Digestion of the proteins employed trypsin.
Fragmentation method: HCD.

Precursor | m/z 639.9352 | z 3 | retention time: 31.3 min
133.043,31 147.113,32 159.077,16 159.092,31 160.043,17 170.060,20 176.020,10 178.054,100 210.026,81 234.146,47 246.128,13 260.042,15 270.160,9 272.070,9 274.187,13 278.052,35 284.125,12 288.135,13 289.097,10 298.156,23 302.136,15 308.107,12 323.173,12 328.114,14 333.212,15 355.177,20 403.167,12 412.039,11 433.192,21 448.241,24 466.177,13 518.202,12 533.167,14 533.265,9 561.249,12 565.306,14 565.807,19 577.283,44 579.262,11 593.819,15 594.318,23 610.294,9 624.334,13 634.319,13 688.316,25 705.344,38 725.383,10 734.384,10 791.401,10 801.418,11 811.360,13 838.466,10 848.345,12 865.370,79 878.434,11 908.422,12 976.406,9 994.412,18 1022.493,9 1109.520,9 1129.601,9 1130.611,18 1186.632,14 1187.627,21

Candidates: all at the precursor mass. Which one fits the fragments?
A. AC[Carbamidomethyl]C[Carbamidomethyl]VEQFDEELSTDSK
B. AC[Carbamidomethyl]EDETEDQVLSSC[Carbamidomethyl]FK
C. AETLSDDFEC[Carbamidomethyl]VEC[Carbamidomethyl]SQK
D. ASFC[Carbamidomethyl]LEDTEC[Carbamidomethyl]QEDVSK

The peptide is ASFC[Carbamidomethyl]LEDTEC[Carbamidomethyl]QEDVSK (D). Tally of matched b and y ions: 3 for A, 1 for B, 2 for C and 12 for D.

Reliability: 0.99
Fragment ions: 133.043 immonium C(cam) | 147.113 y1 | 159.077 b2 | 234.146 y2 | 284.125 internal-DVS-H2O | 288.135 b3-H2O | 302.136 internal-DVS | 333.212 y3 | 403.167 internal-C[Carbamidomethyl]LE | 433.192 y7++ | 448.241 y4 | 466.177 b4 | 533.167 internal-C[Carbamidomethyl]QED | 561.249 b5-H2O | 577.283 y5 | 579.262 b5 | 688.316 y6-NH3 | 705.344 y6 | 848.345 y7-NH3 | 865.370 y7 | 976.406 y8-H2O | 994.412 y8